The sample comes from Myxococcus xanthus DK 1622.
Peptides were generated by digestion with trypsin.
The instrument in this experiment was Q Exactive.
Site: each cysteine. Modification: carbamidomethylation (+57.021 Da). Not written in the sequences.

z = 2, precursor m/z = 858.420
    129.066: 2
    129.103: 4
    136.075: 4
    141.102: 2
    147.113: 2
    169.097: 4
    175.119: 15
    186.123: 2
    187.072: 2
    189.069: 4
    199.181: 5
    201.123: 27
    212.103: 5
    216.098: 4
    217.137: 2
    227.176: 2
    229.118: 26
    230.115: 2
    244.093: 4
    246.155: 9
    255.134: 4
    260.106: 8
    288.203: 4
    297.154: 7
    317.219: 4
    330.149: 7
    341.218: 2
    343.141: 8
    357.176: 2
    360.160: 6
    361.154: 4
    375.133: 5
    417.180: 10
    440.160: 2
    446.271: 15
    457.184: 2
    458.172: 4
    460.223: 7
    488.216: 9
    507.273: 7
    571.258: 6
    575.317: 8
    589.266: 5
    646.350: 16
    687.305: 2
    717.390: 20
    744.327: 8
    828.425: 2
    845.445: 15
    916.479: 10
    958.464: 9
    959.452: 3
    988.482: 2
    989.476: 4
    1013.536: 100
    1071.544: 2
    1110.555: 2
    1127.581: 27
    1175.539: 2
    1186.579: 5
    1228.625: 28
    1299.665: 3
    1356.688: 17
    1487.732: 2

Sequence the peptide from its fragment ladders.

The precursor at m/z 858.420, charge 2+, has a neutral mass of 1714.825 Da.

y series (read from the C-terminus; start 19.018, water plus a proton):
y1 175.119: +156.101 = R
y2 288.203: +113.084 = L/I
y4 446.271: +158.068 = a gap that may be A + S, or G + T (this step gives no order)
y5 575.317: +129.046 = E
y6 646.350: +71.033 = A
y7 717.390: +71.040 = A
y8 845.445: +128.055 = Q
y9 916.479: +71.034 = A
y10 1013.536: +97.057 = P
y11 1127.581: +114.045 = N
y12 1228.625: +101.044 = T
y13 1299.665: +71.040 = A
y14 1356.688: +57.023 = G
y15 1487.732: +131.044 = M
Interval from the last y ion to the full peptide (MH+): 228.10 = a gap that may be D + L/I, or E + V, or M + P, or N + N (this step gives no order)

Take a proton (1.007) as the start and read the b series from the N-terminus:
b2 229.118: +228.111 = a gap that may be D + L/I, or E + V, or M + P (this step gives no order)
b3 360.160: +131.042 = M
b4 417.180: +57.020 = G
b5 488.216: +71.036 = A
b6 589.266: +101.050 = T

Sequence with mass gaps: <gap 228.111>MGATNPAQAAE<gap 158.068>LR. Leu and Ile weigh the same, so both are written L.

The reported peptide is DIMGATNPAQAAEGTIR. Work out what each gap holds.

The gap of 228.111 is DI, calculated 228.111.
The gap of 158.068 is GT, calculated 158.069.
Its calculated mass is 1714.831 Da, and the precursor gives 1714.825.

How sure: 99%
Assignments:
175.119 → y1
288.203 → y2
446.271 → y4
575.317 → y5
646.350 → y6
717.390 → y7
845.445 → y8
916.479 → y9
1013.536 → y10
507.273 → y10^2
1127.581 → y11
1228.625 → y12
1299.665 → y13
1356.688 → y14
1487.732 → y15
229.118 → b2
360.160 → b3
417.180 → b4
488.216 → b5
589.266 → b6
828.425 → y8-NH3
1110.555 → y11-NH3
571.258 → b6-H2O
201.123 → a2
460.223 → a5
129.066 → internal-GA
141.102 → internal-PA-CO
169.097 → internal-PA
187.072 → internal-EG
189.069 → internal-MG
212.103 → internal-NP
216.098 → internal-TN
230.115 → internal-GAT
260.106 → internal-MGA
297.154 → internal-PAQ
361.154 → internal-MGAT